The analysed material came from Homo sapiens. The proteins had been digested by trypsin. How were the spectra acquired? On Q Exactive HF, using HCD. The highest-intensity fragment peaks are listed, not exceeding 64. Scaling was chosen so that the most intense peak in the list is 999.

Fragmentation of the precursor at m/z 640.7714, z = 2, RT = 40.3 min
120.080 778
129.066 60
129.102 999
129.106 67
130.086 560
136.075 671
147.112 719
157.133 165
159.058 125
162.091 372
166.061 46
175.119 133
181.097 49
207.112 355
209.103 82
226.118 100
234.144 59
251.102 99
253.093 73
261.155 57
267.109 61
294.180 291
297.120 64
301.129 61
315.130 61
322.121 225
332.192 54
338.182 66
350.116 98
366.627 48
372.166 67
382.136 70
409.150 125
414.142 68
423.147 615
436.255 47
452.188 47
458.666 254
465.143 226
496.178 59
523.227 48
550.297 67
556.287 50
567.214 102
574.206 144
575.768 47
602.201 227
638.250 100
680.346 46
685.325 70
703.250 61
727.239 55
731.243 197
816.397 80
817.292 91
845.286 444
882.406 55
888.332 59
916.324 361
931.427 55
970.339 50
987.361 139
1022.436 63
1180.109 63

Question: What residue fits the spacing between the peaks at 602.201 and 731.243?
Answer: gap=129.042; residue=glutamate (E); residue mass=129.043

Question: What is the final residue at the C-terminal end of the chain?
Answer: Lysine, written K.

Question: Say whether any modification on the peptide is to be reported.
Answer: Yes. To report: an acetaldehyde adduct on the N-terminus and carbamidomethylation on C2.

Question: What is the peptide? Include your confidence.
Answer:
- [Delta:H(2)C(2)]-YC[Carbamidomethyl]DHENAAFK 90%

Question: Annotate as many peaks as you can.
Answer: 147.11 y1, 294.18 y2, 436.26 y4, 550.30 y5, 816.40 y7, 931.43 y8, 350.12 b2, 465.14 b3, 602.20 b4, 731.24 b5, 845.29 b6, 423.15 b6++, 916.32 b7, 458.67 b7++, 987.36 b8, 129.10 y1-H2O, 130.09 y1-NH3, 414.14 b6-H2O++, 970.34 b8-NH3, 162.09 a1, 322.12 a2, 574.21 a4, 703.25 a5, 817.29 a6, 888.33 a7, 253.09 internal DH, 267.11 internal HE, 297.12 internal ENA-H2O, 315.13 internal ENA, 382.14 internal DHE, 452.19 internal HENA, 496.18 internal DHEN, 120.08 imm F, 136.08 imm Y

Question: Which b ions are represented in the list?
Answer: b2, b3, b4, b5, b6, b7 and b8.

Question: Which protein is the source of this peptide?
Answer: Torsin-1A-interacting protein 1 (TOR1AIP1, Q5JTV8), residues 495 to 504 (shared; other genes: 1).